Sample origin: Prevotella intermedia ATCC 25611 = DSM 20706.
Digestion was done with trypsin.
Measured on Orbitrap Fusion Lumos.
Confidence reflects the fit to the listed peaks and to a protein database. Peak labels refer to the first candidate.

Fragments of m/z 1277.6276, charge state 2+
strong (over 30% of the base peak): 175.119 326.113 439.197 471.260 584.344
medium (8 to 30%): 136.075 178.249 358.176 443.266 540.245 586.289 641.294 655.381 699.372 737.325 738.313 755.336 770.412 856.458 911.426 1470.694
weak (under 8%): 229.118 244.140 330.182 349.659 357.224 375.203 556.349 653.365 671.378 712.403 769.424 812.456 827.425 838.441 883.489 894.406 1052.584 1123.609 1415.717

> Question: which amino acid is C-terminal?
Arginine, written R.

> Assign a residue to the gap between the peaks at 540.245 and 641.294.
Peak-to-peak difference 101.049; matches threonine (T), residue mass 101.048.

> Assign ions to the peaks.
175.12 [y1 +R], 326.11 [y2 +C(triox)], 439.20 [y3 +I], 540.25 [y4 +T], 641.29 [y5 +T], 755.34 [y6 +N], 911.43 [y8 +GV], 1470.69 [y13], 229.12 [b2 +DI], 586.29 [b5 +PPY], 699.37 [b6 +I], 812.46 [b7 +I], 883.49 [b8 +A], 737.33 [y6-H2O], 738.31 [y6-NH3], 894.41 [y8-NH3], 671.38 [a6], 358.18 [int. PPY], 471.26 [int. IPPY], 584.34 [int. PPYII], 655.38 [int. PPYIIA], 136.08 [imm Y]

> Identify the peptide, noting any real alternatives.
DIPPYIIAGGSPVAYEGVNTTIC(triox)R [90%]

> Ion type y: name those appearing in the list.
y1, y2, y3, y4, y5, y6, y8 and y13.

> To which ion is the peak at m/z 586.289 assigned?
Assignment for m/z 586.289: b5, i.e. the first 5 residues (DIPPY), charge 1+.